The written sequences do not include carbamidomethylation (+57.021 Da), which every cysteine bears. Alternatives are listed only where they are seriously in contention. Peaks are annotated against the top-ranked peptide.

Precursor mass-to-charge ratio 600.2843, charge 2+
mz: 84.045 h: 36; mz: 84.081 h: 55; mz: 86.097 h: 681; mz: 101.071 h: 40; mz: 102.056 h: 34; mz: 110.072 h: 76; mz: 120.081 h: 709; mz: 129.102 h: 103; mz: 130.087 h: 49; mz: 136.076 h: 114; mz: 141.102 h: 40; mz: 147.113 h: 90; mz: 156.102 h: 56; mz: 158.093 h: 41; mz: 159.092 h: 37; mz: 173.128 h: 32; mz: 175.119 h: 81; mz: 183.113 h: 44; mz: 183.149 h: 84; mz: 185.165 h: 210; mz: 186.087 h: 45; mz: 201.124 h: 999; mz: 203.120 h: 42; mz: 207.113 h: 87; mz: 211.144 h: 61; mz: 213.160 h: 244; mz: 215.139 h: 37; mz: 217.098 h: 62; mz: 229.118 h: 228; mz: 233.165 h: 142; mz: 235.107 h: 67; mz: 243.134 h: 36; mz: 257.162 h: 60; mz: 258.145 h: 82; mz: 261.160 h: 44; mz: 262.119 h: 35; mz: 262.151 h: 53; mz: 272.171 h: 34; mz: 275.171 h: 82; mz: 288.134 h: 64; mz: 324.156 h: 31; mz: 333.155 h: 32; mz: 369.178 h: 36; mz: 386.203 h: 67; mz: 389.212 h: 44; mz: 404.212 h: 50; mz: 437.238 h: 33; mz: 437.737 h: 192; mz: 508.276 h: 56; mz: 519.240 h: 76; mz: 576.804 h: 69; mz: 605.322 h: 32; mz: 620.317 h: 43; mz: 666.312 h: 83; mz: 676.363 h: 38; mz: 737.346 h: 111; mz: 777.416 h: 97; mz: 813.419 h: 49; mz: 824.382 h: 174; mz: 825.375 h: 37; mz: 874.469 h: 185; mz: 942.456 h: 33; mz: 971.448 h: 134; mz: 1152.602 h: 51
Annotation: 84.045 (Imm-E-H2O); 84.081 (Imm-K-NH3); 86.097 (Imm-L/I); 101.071 (Imm-Q); 102.056 (Imm-E); 120.081 (Imm-F); 129.102 (y1-H2O); 130.087 (y1-NH3); 147.113 (y1); 201.124 (a2); 207.113 (int. FS-CO); 217.098 (int. FS-H2O); 229.118 (b2); 235.107 (int. FS); 257.162 (y2-H2O); 258.145 (y2-NH3); 275.171 (y2); 369.178 (y6^2); 386.203 (y3-H2O); 404.212 (y3); 519.240 (y4); 666.312 (y5); 737.346 (y6); 824.382 (y7); 971.448 (y8)
Top hit: DIFSAFDEQK [99%]
Modifications: none; Theoretical neutral mass: 1198.5506 Da; Error: +2.9 ppm; Matched intensity: 61%; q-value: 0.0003; Precursor neutral mass: 1198.554 Da
Likely co-fragmented peptide: IFNALSPIEHATIESR [z=3] - 175.119 (y1); 261.160 (b2); 262.151 (y2); 605.322 (y5); 676.363 (y6); 813.419 (y7); 1152.602 (y10)

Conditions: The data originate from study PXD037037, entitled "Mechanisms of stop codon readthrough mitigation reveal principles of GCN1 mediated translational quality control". Species listed for the study: Caenorhabditis elegans and Homo sapiens. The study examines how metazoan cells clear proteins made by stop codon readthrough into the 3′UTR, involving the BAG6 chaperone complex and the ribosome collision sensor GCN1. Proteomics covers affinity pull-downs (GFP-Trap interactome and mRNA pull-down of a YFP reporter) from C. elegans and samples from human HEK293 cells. Protein digestion was performed with trypsin. Recorded with HCD fragmentation (instrument: Q Exactive HF).